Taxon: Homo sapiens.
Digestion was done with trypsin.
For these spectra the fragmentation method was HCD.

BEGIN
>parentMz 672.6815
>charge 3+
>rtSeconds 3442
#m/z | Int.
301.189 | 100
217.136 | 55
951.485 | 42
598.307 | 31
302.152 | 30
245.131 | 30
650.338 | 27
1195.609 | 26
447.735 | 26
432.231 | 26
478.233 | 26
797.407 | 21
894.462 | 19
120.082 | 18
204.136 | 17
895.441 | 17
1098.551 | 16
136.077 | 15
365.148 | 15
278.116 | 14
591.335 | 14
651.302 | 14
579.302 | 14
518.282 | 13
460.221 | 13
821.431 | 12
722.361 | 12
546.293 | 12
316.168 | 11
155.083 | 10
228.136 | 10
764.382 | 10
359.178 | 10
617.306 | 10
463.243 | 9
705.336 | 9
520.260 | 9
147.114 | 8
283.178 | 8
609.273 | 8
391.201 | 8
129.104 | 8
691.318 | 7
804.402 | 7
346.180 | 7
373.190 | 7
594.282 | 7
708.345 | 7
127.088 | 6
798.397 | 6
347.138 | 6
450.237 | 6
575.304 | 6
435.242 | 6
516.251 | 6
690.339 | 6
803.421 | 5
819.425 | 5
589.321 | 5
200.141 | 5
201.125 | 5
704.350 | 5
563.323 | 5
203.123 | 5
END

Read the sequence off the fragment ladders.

The neutral mass of the precursor (m/z 672.6815, 3+) is 2015.023 Da.

Start at 19.018 (water plus a proton) and follow the y series from the C-terminus:
y1 147.114: +128.096 = K
y2 204.136: +57.022 = G
y3 301.189: +97.053 = P
y4 432.231: +131.042 = M
y5 579.302: +147.071 = F
y6 650.338: +71.036 = A
y7 797.407: +147.069 = F
y8 894.462: +97.055 = P
y9 951.485: +57.023 = G
y10 1098.551: +147.066 = F
y11 1195.609: +97.058 = P
The gap from the last y ion to the whole peptide (MH+) is 820.42, which corresponds to a stretch that the mass alone does not identify

Series: b; read from: N-terminus; start: a proton (1.007):
b2 201.125: +200.118 = a gap that fits L/I + S, or T + V (order open)
b4 478.233: +277.108 = a gap that fits N + Y (order open)
b6 722.361: +244.128 = a gap that fits F + P, or L/I + M (order open)
b7 821.431: +99.070 = V

Partial sequence: [gap 200.118][gap 277.108][gap 244.128]VPFGPFAFMPGK.

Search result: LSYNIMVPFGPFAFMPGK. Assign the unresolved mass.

Gap 200.118 -> LS (200.116)
Gap 277.108 -> YN (277.106)
Gap 244.128 -> IM (244.125)
Calculated mass 2015.005 Da; observed 2015.023 Da.

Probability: 0.99
Explained peaks: 301.189 -> y3, 217.136 -> int(PF-CO), 951.485 -> y9, 598.307 -> y11++, 302.152 -> int(PFG), 245.131 -> int(PF), 650.338 -> y6, 1195.609 -> y11, 447.735 -> y8++, 432.231 -> y4, 478.233 -> b4, 797.407 -> y7, 894.462 -> y8, 120.082 -> immonium F, 204.136 -> y2, 1098.551 -> y10, 136.077 -> immonium Y, 365.148 -> int(SYN), 278.116 -> int(YN), 579.302 -> y5, 460.221 -> b4-H2O, 821.431 -> b7, 722.361 -> b6, 316.168 -> int(PFA), 155.083 -> int(GP), 228.136 -> int(NI), 359.178 -> int(NIM), 705.336 -> b6-NH3, 147.114 -> y1, 283.178 -> y3-H2O, 391.201 -> int(YNI), 129.104 -> y1-H2O, 804.402 -> b7-NH3, 346.180 -> b3-H2O, 373.190 -> int(GPFA), 594.282 -> int(PFAFM), 127.088 -> int(GP-CO), 347.138 -> int(SYN-H2O), 450.237 -> a4, 803.421 -> b7-H2O, 200.141 -> int(NI-CO), 201.125 -> b2, 704.350 -> b6-H2O